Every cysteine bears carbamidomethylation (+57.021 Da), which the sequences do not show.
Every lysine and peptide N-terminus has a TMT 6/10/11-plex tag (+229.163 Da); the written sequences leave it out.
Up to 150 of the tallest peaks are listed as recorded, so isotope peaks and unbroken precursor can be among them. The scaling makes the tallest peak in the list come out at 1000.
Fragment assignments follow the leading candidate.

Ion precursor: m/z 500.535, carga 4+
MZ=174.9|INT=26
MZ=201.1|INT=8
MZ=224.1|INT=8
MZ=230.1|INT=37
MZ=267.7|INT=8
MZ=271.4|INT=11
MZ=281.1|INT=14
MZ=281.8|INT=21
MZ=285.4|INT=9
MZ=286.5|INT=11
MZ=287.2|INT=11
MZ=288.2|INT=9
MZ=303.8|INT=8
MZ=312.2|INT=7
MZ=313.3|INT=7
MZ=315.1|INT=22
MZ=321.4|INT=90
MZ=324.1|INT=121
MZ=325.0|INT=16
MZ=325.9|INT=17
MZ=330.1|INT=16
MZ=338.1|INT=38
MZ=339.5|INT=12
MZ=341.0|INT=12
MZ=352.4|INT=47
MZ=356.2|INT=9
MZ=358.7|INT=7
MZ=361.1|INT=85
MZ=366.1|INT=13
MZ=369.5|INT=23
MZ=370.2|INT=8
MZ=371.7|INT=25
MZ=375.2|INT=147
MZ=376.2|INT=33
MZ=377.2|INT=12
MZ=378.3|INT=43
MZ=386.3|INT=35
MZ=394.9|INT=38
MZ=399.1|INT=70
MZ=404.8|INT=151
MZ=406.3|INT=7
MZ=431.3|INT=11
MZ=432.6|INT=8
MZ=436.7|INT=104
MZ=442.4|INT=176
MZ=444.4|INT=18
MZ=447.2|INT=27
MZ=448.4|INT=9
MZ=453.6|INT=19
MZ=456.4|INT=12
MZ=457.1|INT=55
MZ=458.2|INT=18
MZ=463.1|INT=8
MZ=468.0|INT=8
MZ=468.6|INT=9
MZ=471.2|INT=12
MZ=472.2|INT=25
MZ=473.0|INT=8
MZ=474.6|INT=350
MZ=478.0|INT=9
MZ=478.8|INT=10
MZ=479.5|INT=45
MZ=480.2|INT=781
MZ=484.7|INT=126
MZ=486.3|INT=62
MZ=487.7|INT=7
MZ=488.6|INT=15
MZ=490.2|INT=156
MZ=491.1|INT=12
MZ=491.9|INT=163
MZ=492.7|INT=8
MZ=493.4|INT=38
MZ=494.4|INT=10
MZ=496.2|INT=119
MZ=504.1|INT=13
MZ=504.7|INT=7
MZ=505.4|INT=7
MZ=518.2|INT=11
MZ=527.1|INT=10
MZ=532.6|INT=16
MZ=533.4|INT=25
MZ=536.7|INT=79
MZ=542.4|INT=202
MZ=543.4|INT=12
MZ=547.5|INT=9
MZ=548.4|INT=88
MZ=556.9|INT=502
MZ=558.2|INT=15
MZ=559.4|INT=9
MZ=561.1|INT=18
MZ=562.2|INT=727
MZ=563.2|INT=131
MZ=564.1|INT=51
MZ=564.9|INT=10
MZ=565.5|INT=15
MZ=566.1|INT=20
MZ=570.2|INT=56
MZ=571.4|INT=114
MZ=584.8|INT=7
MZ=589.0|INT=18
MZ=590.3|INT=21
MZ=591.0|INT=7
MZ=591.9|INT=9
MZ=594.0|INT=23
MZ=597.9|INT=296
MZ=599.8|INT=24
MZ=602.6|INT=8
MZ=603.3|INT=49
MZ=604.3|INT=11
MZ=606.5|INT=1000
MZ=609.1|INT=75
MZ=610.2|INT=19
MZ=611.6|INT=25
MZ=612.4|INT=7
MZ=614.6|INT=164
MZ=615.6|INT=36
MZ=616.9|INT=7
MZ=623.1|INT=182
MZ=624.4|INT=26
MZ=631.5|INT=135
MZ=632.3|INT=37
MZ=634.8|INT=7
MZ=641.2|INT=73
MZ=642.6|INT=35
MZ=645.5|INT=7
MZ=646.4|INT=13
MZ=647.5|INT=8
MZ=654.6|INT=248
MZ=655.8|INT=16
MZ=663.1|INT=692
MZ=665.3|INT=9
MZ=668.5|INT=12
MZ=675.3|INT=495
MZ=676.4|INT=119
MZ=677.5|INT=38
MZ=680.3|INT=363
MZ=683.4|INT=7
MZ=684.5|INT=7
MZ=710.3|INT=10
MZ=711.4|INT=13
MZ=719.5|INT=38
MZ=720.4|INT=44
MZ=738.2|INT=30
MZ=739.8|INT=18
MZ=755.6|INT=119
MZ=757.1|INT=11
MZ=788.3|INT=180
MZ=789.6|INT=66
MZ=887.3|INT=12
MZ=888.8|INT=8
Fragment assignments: 321.4 y5^2+, 375.2 y3, 376.2 y3 isotope, 378.3 y6^2+, 404.8 y8^3+, 442.4 y9^3+, 447.2 b2, 448.4 b2 isotope, 480.2 y10^3+, 486.3 y4-H2O, 496.2 precursor-H2O^4+, 542.4 b10^3+, 556.9 y7^2+, 562.2 b3, 563.2 b3 isotope, 606.5 y8^2+, 623.1 b7^2+, 663.1 y9^2+, 675.3 b4, 676.4 b4 isotope, 680.3 b8^2+, 719.5 y10^2+, 788.3 b5
Interpretation: GCDIIVKNHESIR, secure
PTMs: only the fixed ones; Monoisotopic mass: 1998.1086 Da; Neutral mass: 1998.111 Da; Order taken from the database: G1-C2, H9-E10, S11-R13

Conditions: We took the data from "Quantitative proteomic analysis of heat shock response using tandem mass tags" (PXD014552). Origin (species): Saccharomyces cerevisiae. Yeast proteome changes during the heat shock response were quantified with TMT 2-plex labelling to assess the precision of peptide-level quantitation using multinotch MS3. Each labelled mix combines two conditions, was fractionated by basic-pH reversed-phase chromatography, and was analysed as a series of fractions; three such experiments were run. Fragment tolerance: 0.5 m/z.